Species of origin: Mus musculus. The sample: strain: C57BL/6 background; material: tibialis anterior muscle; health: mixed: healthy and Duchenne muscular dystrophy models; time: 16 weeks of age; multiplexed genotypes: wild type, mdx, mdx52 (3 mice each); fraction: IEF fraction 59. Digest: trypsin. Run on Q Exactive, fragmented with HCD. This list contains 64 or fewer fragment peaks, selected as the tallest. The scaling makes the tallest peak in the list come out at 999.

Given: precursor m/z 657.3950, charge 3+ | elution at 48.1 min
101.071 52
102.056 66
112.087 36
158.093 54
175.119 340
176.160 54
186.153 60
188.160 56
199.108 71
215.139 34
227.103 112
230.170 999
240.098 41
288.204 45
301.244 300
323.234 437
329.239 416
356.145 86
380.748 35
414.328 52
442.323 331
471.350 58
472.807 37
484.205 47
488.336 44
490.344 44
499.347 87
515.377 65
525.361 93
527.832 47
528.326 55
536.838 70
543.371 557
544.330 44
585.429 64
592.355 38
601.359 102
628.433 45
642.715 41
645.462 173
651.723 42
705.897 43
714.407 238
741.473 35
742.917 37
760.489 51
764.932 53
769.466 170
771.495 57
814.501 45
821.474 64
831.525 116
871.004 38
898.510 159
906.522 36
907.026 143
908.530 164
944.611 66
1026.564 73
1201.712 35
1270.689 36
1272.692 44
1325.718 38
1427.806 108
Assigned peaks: cleaved tag = 230.17, b3 = 543.37, y3(2+) = 323.23, b1 = 329.24, y1 = 175.12, b2 = 442.32, a1 = 301.24, y10(2+) = 714.41, y3 = 645.46, b5 = 769.47, b6 = 898.51, y5 = 831.53, int(PE) = 227.10, y10 = 1427.81, y8(2+) = 601.36, b3-18 = 525.36, int(PEE) = 356.15, b7 = 1026.56, int(TP) = 199.11, y7(2+) = 536.84, immonium E = 102.06, y6 = 944.61, a3 = 515.38, y12(2+) = 821.47, int(K(tmt)L) = 471.35, y7-17(2+) = 528.33, y1-17 = 158.09, y11(2+) = 764.93, a2 = 414.33, immonium Q = 101.07, y4 = 760.49, int(PEEQ) = 484.21, y7-18(2+) = 527.83, y2 = 288.20, y5-17 = 814.50, y3-17 = 628.43, int(ADK(tmt)) = 544.33, y10-17(2+) = 705.90, p-17(3+) = 651.72, y8-18(2+) = 592.36, b10 = 1325.72, y6(2+) = 472.81, immonium R-17 = 112.09, y8 = 1201.71, y4(2+) = 380.75, a5 = 741.47, int(LT) = 215.14
Call: (tmt)-VLTPEEQLADK(tmt)LR [99%]
Mods: a TMT 6/10/11-plex tag on the N-terminus and a TMT 6/10/11-plex tag on K11
Chemical formula: C82[13C]8H154N20[15N]2O26
Theoretical neutral mass: 1969.1614 Da
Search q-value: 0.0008
Observed mass: 1969.163 Da